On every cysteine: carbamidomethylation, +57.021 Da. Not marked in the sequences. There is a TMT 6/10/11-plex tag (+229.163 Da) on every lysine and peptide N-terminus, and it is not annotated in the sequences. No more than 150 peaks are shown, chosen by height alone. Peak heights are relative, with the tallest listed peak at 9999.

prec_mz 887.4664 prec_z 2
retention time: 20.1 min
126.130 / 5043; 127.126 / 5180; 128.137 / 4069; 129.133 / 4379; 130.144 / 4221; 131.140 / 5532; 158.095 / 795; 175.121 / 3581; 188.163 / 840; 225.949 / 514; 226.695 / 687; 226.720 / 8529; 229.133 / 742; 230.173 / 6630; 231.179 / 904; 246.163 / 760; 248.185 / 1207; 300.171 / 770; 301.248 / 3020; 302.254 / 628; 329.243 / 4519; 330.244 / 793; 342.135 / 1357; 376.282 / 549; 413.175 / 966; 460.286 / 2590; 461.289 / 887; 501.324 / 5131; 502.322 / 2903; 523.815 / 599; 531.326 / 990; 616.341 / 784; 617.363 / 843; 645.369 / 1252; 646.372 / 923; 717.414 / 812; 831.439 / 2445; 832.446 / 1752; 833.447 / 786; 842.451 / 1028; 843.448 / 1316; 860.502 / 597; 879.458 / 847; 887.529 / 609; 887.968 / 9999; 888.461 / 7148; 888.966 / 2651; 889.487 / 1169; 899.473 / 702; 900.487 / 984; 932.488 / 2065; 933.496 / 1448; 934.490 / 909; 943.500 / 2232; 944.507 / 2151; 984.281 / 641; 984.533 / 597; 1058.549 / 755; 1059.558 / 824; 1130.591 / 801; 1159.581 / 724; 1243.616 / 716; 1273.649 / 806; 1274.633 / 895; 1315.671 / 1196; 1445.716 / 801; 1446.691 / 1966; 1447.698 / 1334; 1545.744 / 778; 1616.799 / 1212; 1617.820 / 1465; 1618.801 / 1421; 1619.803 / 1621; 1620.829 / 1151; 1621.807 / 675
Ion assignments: 175.121 y1 +R, 246.163 y2 +A, 501.324 y5 +AIA, 842.451 y8 +PED, 943.500 y9 +T, 1243.616 y12 +NAD, 329.243 b1 +V, 460.286 b2 +M, 531.326 b3 +A, 645.369 b4 +N, 831.439 b6 +AD, 932.488 b7 +T, 158.095 y1-NH3, 229.133 y2-NH3, 300.171 y3-NH3, 301.248 a1, 342.135 int PED, 413.175 int PEDA, 230.173 tag ion, 126.130 reporter ion, 127.126 reporter ion, 128.137 reporter ion, 129.133 reporter ion, 130.144 reporter ion, 131.140 reporter ion, 231.179 tag ion M+1, 302.254 a1 M+1, 330.244 b1 M+1, 461.289 b2 M+1, 502.322 y5 M+1, 646.372 b4 M+1, 832.446 b6 M+1, 833.447 b6 M+2, 933.496 b7 M+1, 934.490 b7 M+2, 944.507 y9 M+1
Interpretation: VMANADTPEDAIAAR [very strong, 99%]
Monoisotopic mass: 1772.8930 Da
Precursor mass error: +14.2 ppm
Explained intensity: 58%
Backbone bonds with an ion: 9 of 14
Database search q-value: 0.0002
Measured neutral mass: 1772.918 Da

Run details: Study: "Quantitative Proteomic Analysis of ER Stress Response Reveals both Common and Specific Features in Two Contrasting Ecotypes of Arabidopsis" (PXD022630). The biological source of the sample is Arabidopsis thaliana. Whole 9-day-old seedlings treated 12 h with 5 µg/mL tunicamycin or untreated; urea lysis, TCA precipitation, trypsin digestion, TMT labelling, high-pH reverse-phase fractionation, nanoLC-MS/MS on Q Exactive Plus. The digestion used trypsin. The data were collected using HCD fragmentation.